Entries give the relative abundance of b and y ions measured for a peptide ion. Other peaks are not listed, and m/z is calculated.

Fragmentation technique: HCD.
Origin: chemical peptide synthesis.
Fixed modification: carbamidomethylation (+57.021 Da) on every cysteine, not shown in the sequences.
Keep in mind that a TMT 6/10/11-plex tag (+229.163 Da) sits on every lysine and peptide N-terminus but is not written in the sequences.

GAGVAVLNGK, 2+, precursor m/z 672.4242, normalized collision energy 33
m_z 287.192, abundance 16, ion b1+
m_z 358.229, abundance 19, ion b2+
m_z 376.276, abundance 47, ion y1+
m_z 415.250, abundance 21, ion b3+
m_z 433.297, abundance 50, ion y2+
m_z 514.319, abundance 69, ion b4+
m_z 547.340, abundance 87, ion y3+
m_z 585.356, abundance 91, ion b5+
m_z 660.424, abundance 100, ion y4+
m_z 684.424, abundance 96, ion b6+
m_z 759.493, abundance 53, ion y5+
m_z 797.508, abundance 52, ion b7+
m_z 830.530, abundance 74, ion y6+
m_z 911.551, abundance 36, ion b8+
m_z 986.620, abundance 68, ion y8+
m_z 1057.657, abundance 18, ion y9+

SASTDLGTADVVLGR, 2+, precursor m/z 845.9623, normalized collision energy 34
m_z 175.119, abundance 22, ion y1+
m_z 232.140, abundance 10, ion y2+
m_z 317.202, abundance 27, ion b1+
m_z 345.224, abundance 9, ion y3+
m_z 388.239, abundance 22, ion b2+
m_z 444.293, abundance 12, ion y4+
m_z 475.271, abundance 17, ion b3+
m_z 543.361, abundance 100, ion y5+
m_z 558.306, abundance 2, ion y11++
m_z 576.319, abundance 8, ion b4+
m_z 658.388, abundance 6, ion y6+
m_z 691.346, abundance 84, ion b5+
m_z 729.425, abundance 6, ion y7+
m_z 804.430, abundance 22, ion b6+
m_z 830.473, abundance 6, ion y8+
m_z 861.452, abundance 13, ion b7+
m_z 887.495, abundance 18, ion y9+
m_z 962.499, abundance 7, ion b8+
m_z 1000.579, abundance 60, ion y10+
m_z 1033.536, abundance 5, ion b9+
m_z 1115.605, abundance 9, ion y11+
m_z 1148.563, abundance 47, ion b10+
m_z 1216.653, abundance 10, ion y12+
m_z 1247.632, abundance 10, ion b11+
m_z 1303.685, abundance 15, ion y13+
m_z 1346.700, abundance 8, ion b12+
m_z 1374.722, abundance 10, ion y14+
m_z 1516.806, abundance 4, ion b14+

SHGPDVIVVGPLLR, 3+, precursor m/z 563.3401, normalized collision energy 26
m_z 175.119, abundance 2, ion y1+
m_z 249.674, abundance 3, ion y4++
m_z 327.719, abundance 2, ion y6++
m_z 362.185, abundance 41, ion b5++
m_z 377.253, abundance 1, ion y7++
m_z 411.719, abundance 100, ion b6++
m_z 454.261, abundance 28, ion b2+
m_z 468.261, abundance 89, ion b7++
m_z 498.340, abundance 16, ion y4+
m_z 511.283, abundance 4, ion b3+
m_z 517.795, abundance 55, ion b8++
m_z 555.361, abundance 49, ion y5+
m_z 567.329, abundance 10, ion b9++
m_z 595.840, abundance 6, ion b10++
m_z 654.430, abundance 48, ion y6+
m_z 723.362, abundance 3, ion b5+
m_z 753.498, abundance 37, ion y7+
m_z 822.431, abundance 7, ion b6+
m_z 866.582, abundance 11, ion y8+
m_z 935.515, abundance 4, ion b7+
m_z 965.651, abundance 3, ion y9+
m_z 1034.583, abundance 2, ion b8+

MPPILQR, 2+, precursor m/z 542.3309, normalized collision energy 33
m_z 175.119, abundance 37, ion y1+
m_z 303.178, abundance 2, ion y2+
m_z 313.703, abundance 2, ion y5++
m_z 361.211, abundance 99, ion b1+
m_z 362.229, abundance 19, ion y6++
m_z 416.262, abundance 2, ion y3+
m_z 458.263, abundance 6, ion b2+
m_z 529.346, abundance 1, ion y4+
m_z 626.398, abundance 8, ion y5+
m_z 668.400, abundance 31, ion b4+
m_z 723.451, abundance 100, ion y6+
m_z 781.484, abundance 17, ion b5+
m_z 909.543, abundance 8, ion b6+

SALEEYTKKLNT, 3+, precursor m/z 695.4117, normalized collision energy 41
m_z 120.066, abundance 2, ion y1+
m_z 317.202, abundance 80, ion b1+
m_z 388.239, abundance 100, ion b2+
m_z 501.323, abundance 72, ion b3+
m_z 531.358, abundance 13, ion y5++
m_z 581.882, abundance 11, ion y6++
m_z 630.366, abundance 97, ion b4+
m_z 663.413, abundance 22, ion y7++
m_z 690.892, abundance 23, ion b8++
m_z 704.450, abundance 40, ion y4+
m_z 727.935, abundance 12, ion y8++
m_z 759.409, abundance 91, ion b5+
m_z 792.456, abundance 38, ion y9++
m_z 848.998, abundance 20, ion y10++
m_z 869.521, abundance 7, ion b9++
m_z 884.516, abundance 15, ion y11++
m_z 922.472, abundance 38, ion b6+
m_z 1023.520, abundance 22, ion b7+
m_z 1061.708, abundance 10, ion y5+
m_z 1162.756, abundance 10, ion y6+
m_z 1325.819, abundance 7, ion y7+
m_z 1380.777, abundance 5, ion b8+
m_z 1454.862, abundance 8, ion y8+

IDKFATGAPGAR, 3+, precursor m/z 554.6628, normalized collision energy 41
m_z 175.119, abundance 100, ion y1+
m_z 200.619, abundance 3, ion y4++
m_z 246.156, abundance 5, ion y2+
m_z 303.178, abundance 4, ion y3+
m_z 343.254, abundance 25, ion b1+
m_z 400.230, abundance 40, ion y4+
m_z 408.273, abundance 22, ion b3++
m_z 458.281, abundance 77, ion b2+
m_z 471.267, abundance 10, ion y5+
m_z 481.807, abundance 27, ion b4++
m_z 517.326, abundance 24, ion b5++
m_z 528.289, abundance 28, ion y6+
m_z 567.850, abundance 27, ion b6++
m_z 596.361, abundance 92, ion b7++
m_z 602.854, abundance 67, ion y10++
m_z 629.337, abundance 29, ion y7+
m_z 631.879, abundance 72, ion b8++
m_z 660.367, abundance 19, ion y11++
m_z 680.405, abundance 4, ion b9++
m_z 700.374, abundance 36, ion y8+
m_z 708.916, abundance 19, ion b10++
m_z 744.435, abundance 20, ion b11++
m_z 847.442, abundance 31, ion y9+

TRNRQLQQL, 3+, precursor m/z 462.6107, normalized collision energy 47
m_z 132.102, abundance 46, ion y1+
m_z 244.163, abundance 11, ion b2++
m_z 331.218, abundance 11, ion b1+
m_z 379.235, abundance 100, ion b4++
m_z 443.264, abundance 11, ion b5++
m_z 487.319, abundance 11, ion b2+
m_z 499.806, abundance 49, ion b6++
m_z 563.836, abundance 10, ion b7++
m_z 601.362, abundance 17, ion b3+

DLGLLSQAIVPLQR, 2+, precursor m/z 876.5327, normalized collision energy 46
m_z 175.119, abundance 45, ion y1+
m_z 303.178, abundance 8, ion y2+
m_z 345.197, abundance 100, ion b1+
m_z 416.262, abundance 2, ion y3+
m_z 458.281, abundance 25, ion b2+
m_z 513.314, abundance 35, ion y4+
m_z 515.303, abundance 71, ion b3+
m_z 612.383, abundance 8, ion y5+
m_z 628.387, abundance 62, ion b4+
m_z 725.467, abundance 3, ion y6+
m_z 741.471, abundance 25, ion b5+
m_z 796.504, abundance 5, ion y7+
m_z 828.503, abundance 12, ion b6+
m_z 924.562, abundance 2, ion y8+
m_z 956.561, abundance 11, ion b7+
m_z 1011.595, abundance 5, ion y9+
m_z 1027.599, abundance 10, ion b8+
m_z 1124.679, abundance 3, ion y10+
m_z 1140.683, abundance 1, ion b9+
m_z 1294.784, abundance 3, ion y12+
m_z 1407.868, abundance 5, ion y13+

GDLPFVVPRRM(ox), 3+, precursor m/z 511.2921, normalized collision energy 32
m_z 402.219, abundance 53, ion b2+
m_z 515.303, abundance 100, ion b3+
m_z 565.829, abundance 26, ion y9++
m_z 575.308, abundance 11, ion y4+
m_z 605.861, abundance 5, ion b9++
m_z 759.424, abundance 95, ion b5+
m_z 858.492, abundance 47, ion b6+
m_z 957.561, abundance 5, ion b7+

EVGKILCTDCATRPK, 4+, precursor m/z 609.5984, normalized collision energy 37
m_z 237.168, abundance 6, ion y2++
m_z 315.218, abundance 1, ion y3++
m_z 359.213, abundance 15, ion b1+
m_z 365.742, abundance 1, ion y4++
m_z 376.276, abundance 10, ion y1+
m_z 401.261, abundance 3, ion y5++
m_z 436.784, abundance 15, ion b4++
m_z 458.281, abundance 6, ion b2+
m_z 473.328, abundance 51, ion y2+
m_z 481.276, abundance 100, ion y6++
m_z 493.326, abundance 21, ion b5++
m_z 515.303, abundance 1, ion b3+
m_z 538.790, abundance 3, ion y7++
m_z 549.868, abundance 25, ion b6++
m_z 589.313, abundance 4, ion y8++
m_z 629.883, abundance 12, ion b7++
m_z 641.030, abundance 3, ion y12+++
m_z 655.022, abundance 9, ion b13+++
m_z 660.037, abundance 9, ion y13+++
m_z 669.329, abundance 9, ion y9++
m_z 680.407, abundance 4, ion b8++
m_z 693.060, abundance 15, ion y14+++
m_z 725.871, abundance 10, ion y10++
m_z 737.921, abundance 66, ion b9++
m_z 782.413, abundance 6, ion y11++
m_z 817.936, abundance 9, ion b10++
m_z 853.455, abundance 6, ion b11++
m_z 903.978, abundance 3, ion b12++
m_z 961.545, abundance 6, ion y6+
m_z 1076.572, abundance 1, ion y7+
m_z 1337.650, abundance 1, ion y9+
m_z 1450.734, abundance 1, ion y10+

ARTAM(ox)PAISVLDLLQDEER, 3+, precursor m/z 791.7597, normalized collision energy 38
m_z 175.119, abundance 100, ion y1+
m_z 229.158, abundance 3, ion b2++
m_z 279.682, abundance 3, ion b3++
m_z 301.207, abundance 19, ion b1+
m_z 304.162, abundance 44, ion y2+
m_z 315.200, abundance 9, ion b4++
m_z 388.718, abundance 19, ion b5++
m_z 433.204, abundance 50, ion y3+
m_z 437.244, abundance 9, ion b6++
m_z 472.763, abundance 72, ion b7++
m_z 529.305, abundance 62, ion b8++
m_z 548.231, abundance 22, ion y4+
m_z 572.821, abundance 62, ion b9++
m_z 622.355, abundance 28, ion b10++
m_z 629.393, abundance 6, ion b4+
m_z 676.290, abundance 41, ion y5+
m_z 678.897, abundance 12, ion b11++
m_z 736.411, abundance 66, ion b12++
m_z 776.429, abundance 9, ion b5+
m_z 789.374, abundance 50, ion y6+
m_z 792.953, abundance 16, ion b13++
m_z 902.458, abundance 78, ion y7+
m_z 944.518, abundance 9, ion b7+
m_z 1017.485, abundance 59, ion y8+
m_z 1100.080, abundance 12, ion b18++
m_z 1130.569, abundance 56, ion y9+
m_z 1229.637, abundance 19, ion y10+
m_z 1316.669, abundance 41, ion y11+
m_z 1429.753, abundance 9, ion y12+
m_z 1597.843, abundance 6, ion y14+

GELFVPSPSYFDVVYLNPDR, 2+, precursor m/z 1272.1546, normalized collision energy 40
m_z 175.119, abundance 29, ion y1+
m_z 287.192, abundance 10, ion b1+
m_z 387.199, abundance 10, ion y3+
m_z 416.234, abundance 73, ion b2+
m_z 501.242, abundance 7, ion y4+
m_z 529.318, abundance 78, ion b3+
m_z 614.326, abundance 4, ion y5+
m_z 676.387, abundance 100, ion b4+
m_z 775.455, abundance 38, ion b5+
m_z 777.389, abundance 5, ion y6+
m_z 876.457, abundance 4, ion y7+
m_z 959.540, abundance 6, ion b7+
m_z 975.526, abundance 35, ion y8+
m_z 1090.553, abundance 3, ion y9+
m_z 1237.621, abundance 4, ion y10+
m_z 1400.684, abundance 2, ion y11+
m_z 1584.769, abundance 6, ion y13+
m_z 1671.801, abundance 2, ion y14+
m_z 1768.854, abundance 23, ion y15+
m_z 1867.922, abundance 2, ion y16+

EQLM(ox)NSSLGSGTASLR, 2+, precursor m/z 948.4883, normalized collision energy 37
m_z 175.119, abundance 52, ion y1+
m_z 288.203, abundance 11, ion y2+
m_z 359.213, abundance 85, ion b1+
m_z 375.235, abundance 7, ion y3+
m_z 446.272, abundance 15, ion y4+
m_z 487.271, abundance 100, ion b2+
m_z 547.320, abundance 4, ion y5+
m_z 600.355, abundance 56, ion b3+
m_z 604.341, abundance 19, ion y6+
m_z 691.373, abundance 7, ion y7+
m_z 747.391, abundance 7, ion b4+
m_z 748.395, abundance 26, ion y8+
m_z 861.479, abundance 19, ion y9+
m_z 1035.543, abundance 22, ion y11+
m_z 1149.586, abundance 33, ion y12+
m_z 1205.603, abundance 4, ion b9+